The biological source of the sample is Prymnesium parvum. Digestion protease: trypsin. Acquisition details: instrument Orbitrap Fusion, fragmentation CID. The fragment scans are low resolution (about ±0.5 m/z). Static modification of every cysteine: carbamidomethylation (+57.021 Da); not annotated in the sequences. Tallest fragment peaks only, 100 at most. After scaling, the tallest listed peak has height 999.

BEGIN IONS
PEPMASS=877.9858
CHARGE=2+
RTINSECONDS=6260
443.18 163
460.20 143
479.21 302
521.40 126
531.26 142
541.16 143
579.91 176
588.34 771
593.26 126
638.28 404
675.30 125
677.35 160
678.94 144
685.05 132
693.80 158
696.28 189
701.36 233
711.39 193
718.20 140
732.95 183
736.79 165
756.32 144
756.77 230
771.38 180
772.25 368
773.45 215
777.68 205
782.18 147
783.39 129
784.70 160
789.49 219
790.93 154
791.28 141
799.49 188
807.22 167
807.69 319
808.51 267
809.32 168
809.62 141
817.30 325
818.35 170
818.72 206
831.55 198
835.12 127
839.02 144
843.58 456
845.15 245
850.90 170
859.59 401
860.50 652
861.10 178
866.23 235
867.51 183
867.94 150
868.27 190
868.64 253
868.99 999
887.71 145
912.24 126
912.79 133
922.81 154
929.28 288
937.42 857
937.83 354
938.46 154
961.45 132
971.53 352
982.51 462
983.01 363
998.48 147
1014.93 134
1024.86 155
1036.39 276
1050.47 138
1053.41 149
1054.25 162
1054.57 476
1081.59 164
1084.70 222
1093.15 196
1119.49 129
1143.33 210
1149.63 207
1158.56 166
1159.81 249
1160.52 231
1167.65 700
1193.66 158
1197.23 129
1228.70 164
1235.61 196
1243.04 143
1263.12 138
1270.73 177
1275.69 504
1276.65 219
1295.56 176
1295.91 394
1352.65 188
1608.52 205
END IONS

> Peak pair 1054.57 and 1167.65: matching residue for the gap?
Gap: 113.08 | Match: leucine or isoleucine (L/I) | Residue mass: 113.08

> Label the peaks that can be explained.
460.20 [y(4)] | 531.26 [y(5)] | 588.34 [y(6)] | 701.36 [y(7)] | 772.25 [y(8)] | 843.58 [y(9)] | 971.53 [y(10)] | 1084.70 [y(11)] | 1054.57 [b(11)] | 1167.65 [b(12)] | 1149.63 [b(12)-H2O] | 868.99 [precursor-H2O²⁺]

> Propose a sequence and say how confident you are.
ASQSLALLQAALGAGQQK
Certainty: 99%
Alternatives: n/a